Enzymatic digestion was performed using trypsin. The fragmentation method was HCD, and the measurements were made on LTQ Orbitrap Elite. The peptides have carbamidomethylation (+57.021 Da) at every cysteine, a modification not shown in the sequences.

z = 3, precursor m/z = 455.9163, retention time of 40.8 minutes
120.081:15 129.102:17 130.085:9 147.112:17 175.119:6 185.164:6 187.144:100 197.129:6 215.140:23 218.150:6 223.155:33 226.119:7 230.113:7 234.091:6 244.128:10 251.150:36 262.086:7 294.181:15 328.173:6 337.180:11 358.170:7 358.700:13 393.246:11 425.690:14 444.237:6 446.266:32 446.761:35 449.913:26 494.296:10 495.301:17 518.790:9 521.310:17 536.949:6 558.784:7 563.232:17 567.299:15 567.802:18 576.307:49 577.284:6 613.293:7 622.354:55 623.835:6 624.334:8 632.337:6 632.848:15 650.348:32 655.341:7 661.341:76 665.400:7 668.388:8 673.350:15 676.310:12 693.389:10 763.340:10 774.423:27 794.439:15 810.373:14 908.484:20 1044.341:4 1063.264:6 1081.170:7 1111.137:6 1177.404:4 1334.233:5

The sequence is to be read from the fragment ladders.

For precursor m/z 455.9163 and charge 3+: neutral mass 1364.727 Da.

y series, read from the C-terminus, beginning at water plus a proton (19.018):
y1 147.112: +128.094 = K
y2 294.181: +147.069 = F
y3 393.246: +99.065 = V
y4 521.310: +128.064 = Q
y5 622.354: +101.044 = T
y6 693.389: +71.035 = A
y7 794.439: +101.050 = T
y8 908.484: +114.045 = N
Gap between the last y ion and the whole peptide (MH+): 457.25 = an unassigned stretch

b ladder (N-terminus first), start = proton (1.007):
b2 215.140: +214.133 = a gap that fits L/I + T (order open)
b(n) 673.350: +458.210 = an unassigned stretch

From b 215.140, y 908.484 and the neutral mass: 243.12 = a gap that fits D + K, or G + W, or R + S (order open)

These singly charged ions give only part of the sequence: [214.133][243.12]NTATQVFK.

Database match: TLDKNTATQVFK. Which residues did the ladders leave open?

Gap 214.133 -> TL (214.132)
Gap 243.12 -> DK (243.122)
Its calculated mass is 1364.730 Da, and the precursor gives 1364.727.

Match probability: 99%
Identified fragments:
y1 +K: 147.112
y2 +F: 294.181
y3 +V: 393.246
y3^2: 197.129
y4 +Q: 521.310
y5 +T: 622.354
y6 +A: 693.389
y7 +T: 794.439
y8 +N: 908.484
y9^2 +K: 518.790
y10^2 +D: 576.307
y11^2 +L: 632.848
b2 +TL: 215.140
b6: 673.350
b6^2: 337.180
y1-18: 129.102
y1-17: 130.085
y10-18^2: 567.299
y11-18^2: 623.835
y11-17^2: 624.334
b6-18: 655.341
b6-18^2: 328.173
a2: 187.144
p-18^3: 449.913
int(TQ): 230.113
int(DK): 244.128
int(DKN): 358.170
immonium F: 120.081
y10-18^2 isotope: 567.802